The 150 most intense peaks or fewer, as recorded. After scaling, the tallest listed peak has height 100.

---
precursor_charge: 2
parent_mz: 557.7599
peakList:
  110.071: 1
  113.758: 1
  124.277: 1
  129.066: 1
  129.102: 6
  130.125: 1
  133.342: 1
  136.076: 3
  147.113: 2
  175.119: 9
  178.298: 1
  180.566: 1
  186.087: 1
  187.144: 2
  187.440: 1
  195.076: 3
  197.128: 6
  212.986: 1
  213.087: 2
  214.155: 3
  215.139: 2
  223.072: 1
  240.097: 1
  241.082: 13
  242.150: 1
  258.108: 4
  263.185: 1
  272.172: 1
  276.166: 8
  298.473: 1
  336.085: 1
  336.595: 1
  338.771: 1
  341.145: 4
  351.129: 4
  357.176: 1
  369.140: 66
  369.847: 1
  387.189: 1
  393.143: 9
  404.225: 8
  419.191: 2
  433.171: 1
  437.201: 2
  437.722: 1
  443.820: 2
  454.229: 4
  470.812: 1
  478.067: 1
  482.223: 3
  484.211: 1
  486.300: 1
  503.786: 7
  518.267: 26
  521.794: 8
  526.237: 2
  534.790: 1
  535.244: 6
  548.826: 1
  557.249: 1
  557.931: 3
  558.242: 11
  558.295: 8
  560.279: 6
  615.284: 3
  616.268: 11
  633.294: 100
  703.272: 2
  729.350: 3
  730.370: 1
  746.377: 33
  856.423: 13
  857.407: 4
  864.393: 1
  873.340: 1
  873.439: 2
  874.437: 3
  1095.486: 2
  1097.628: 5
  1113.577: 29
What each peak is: y1 +R = 175.119, y2 +T = 276.166, y3 +Q = 404.225, y4 +N = 518.267, y5 +D = 633.294, y6 +I = 746.377, y7 +Q = 874.437, y7^2 = 437.722, b2 +[Gln->pyro-Glu]-QE = 241.082, b3 +Q = 369.140, b4 +I = 482.223, y5-H2O = 615.284, y5-NH3 = 616.268, y6-NH3 = 729.350, y7-H2O = 856.423, y7-NH3 = 857.407, b2-H2O = 223.072, b3-H2O = 351.129, a2 = 213.087, a3 = 341.145, a4 = 454.229, int. QI-CO = 214.155, int. EQ-H2O = 240.097, int. QI = 242.150, int. EQ = 258.108, int. QID = 357.176
Putative IDs: {"[Gln->pyro-Glu]-QEQIDNQTR": "high, 99%"}
Modified residues: cyclisation to pyroglutamate on the N-terminus; Molecular formula: C44H71N15O19; Theoretical neutral mass: 1113.5051 Da; Precursor error: +0.2 ppm; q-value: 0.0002; Source protein: Spectrin alpha chain, non-erythrocytic 1 (SPTAN1, Q13813); Protein positions: 1046-1054; Precursor neutral mass: 1113.505 Da

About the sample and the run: The material is from Homo sapiens. Recorded for this sample: strain: Jurkat T cells with Raji B cells; material: cell lysate; extract: Strep-Tactin affinity purification of PD-1 complexes. The sample was digested using trypsin. Acquisition was done on Orbitrap Fusion Lumos. Fragment m/z values are singly charged equivalents where a charge could be assigned, and as recorded otherwise.